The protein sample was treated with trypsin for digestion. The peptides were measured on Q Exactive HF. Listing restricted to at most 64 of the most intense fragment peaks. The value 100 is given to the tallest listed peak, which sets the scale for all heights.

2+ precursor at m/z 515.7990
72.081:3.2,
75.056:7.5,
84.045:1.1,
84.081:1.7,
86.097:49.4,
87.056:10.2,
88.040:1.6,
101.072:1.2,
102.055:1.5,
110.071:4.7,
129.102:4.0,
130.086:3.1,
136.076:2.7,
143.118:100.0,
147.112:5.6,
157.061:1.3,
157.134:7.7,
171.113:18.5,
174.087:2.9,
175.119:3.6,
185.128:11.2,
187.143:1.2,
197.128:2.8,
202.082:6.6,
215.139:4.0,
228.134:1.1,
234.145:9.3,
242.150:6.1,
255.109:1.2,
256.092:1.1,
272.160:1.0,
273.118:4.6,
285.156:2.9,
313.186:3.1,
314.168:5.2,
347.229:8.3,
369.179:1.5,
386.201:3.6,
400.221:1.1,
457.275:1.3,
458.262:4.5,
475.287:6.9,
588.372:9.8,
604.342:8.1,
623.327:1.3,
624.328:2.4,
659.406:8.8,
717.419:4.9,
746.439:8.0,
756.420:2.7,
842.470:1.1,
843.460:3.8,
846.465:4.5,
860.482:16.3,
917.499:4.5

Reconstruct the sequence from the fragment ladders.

From precursor m/z 515.7990 and charge 2+, the neutral mass comes to 1029.583 Da.

The y-ion series, read from the C-terminus, with a start of 19.018 (water plus a proton):
y1 147.112: +128.094 = K
y2 234.145: +87.033 = S
y3 347.229: +113.084 = L/I
y4 475.287: +128.058 = Q
y5 588.372: +113.085 = L/I
y6 659.406: +71.034 = A
y7 746.439: +87.033 = S
y8 860.482: +114.043 = N
Beyond the last y ion, up to the whole peptide (MH+): 170.11 = a gap that may be A + V, or G + L/I (this step gives no order)

b series, N-terminal end first, starting from the mass of a proton (1.007):
b2 171.113: +170.106 = a gap that may be A + V, or G + L/I (this step gives no order)
b3 285.156: +114.043 = N

These singly charged ions give only part of the sequence: (170.106 Da)NSALQLSK. Mass does not tell L from I, so L stands for either.

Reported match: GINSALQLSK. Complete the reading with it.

Gap 170.106 -> GI (170.106)
Its calculated mass is 1029.582 Da, and the precursor gives 1029.583.

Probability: 99%
Identified fragments: immonium Q-NH3 (84.045), immonium K-NH3 (84.081), immonium L/I (86.097), immonium N (87.056), immonium Q (101.072), y1-H2O (129.102), y1-NH3 (130.086), a2 (143.118), y1 (147.112), b2 (171.113), NS-CO internal (174.087), NS internal (202.082), IN internal (228.134), y2 (234.145), LQ internal (242.150), NSA-H2O internal (255.109), SAL internal (272.160), NSA internal (273.118), b3 (285.156), ALQ internal (313.186), y3 (347.229), INSA internal (386.201), SALQ internal (400.221), y4-H2O (457.275), y4-NH3 (458.262), y4 (475.287), y5 (588.372), y6 (659.406), y7 (746.439), y8-H2O (842.470), y8-NH3 (843.460), y8 (860.482)
Probably mixed in: IAEIGTGLTR (2+), giving y1 (175.119), b2 (185.128), b3 (314.168), y6 (604.342), y8 (846.465), y9 (917.499)